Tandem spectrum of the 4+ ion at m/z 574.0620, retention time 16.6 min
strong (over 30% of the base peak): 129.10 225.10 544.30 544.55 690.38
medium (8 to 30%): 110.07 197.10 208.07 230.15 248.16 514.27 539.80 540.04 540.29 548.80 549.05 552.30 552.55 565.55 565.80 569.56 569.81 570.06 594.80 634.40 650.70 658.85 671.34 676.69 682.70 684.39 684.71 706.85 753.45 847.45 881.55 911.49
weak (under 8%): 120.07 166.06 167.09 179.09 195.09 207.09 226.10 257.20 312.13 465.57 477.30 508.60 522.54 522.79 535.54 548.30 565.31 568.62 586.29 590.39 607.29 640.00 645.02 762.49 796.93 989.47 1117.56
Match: SHSTQSRDSINKAKYLTKKT, probability 0.99
Modified residues: none
Calculated mass: 2292.2186 Da
Explained intensity: 47%
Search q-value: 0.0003
Protein match: DNA polymerase delta subunit 2 (POLD2, P49005)
Assigned peaks: {"225.10": "b2", "690.38": "y18^3+", "569.81": "precursor-17^4+", "570.06": "precursor-17^4+ iso1", "197.10": "a2", "569.56": "precursor-18^4+", "248.16": "y2", "682.70": "b18^3+", "753.45": "y6", "230.15": "y2-18", "552.30": "y19^4+", "552.55": "y19^4+ iso1", "514.27": "b14^3+", "110.07": "immonium H", "881.55": "y7", "706.85": "b13^2+", "120.07": "y1", "477.30": "y4", "590.39": "y5", "312.13": "b3", "607.29": "b11^2+", "257.20": "int KK", "207.09": "b2-18", "568.62": "b15^3+", "640.00": "b17^3+"}

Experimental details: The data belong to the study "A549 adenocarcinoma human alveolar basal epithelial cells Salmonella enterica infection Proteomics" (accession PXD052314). Organisms in this study: Escherichia coli and Homo sapiens. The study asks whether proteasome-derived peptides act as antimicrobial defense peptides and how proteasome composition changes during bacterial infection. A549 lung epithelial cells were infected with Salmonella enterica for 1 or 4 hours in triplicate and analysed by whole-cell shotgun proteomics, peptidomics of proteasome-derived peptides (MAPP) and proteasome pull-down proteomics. The sample: strain: A549; material: cells. The workflow contained no protease digestion step. MS/MS on Orbitrap Exploris 480, fragmentation by HCD.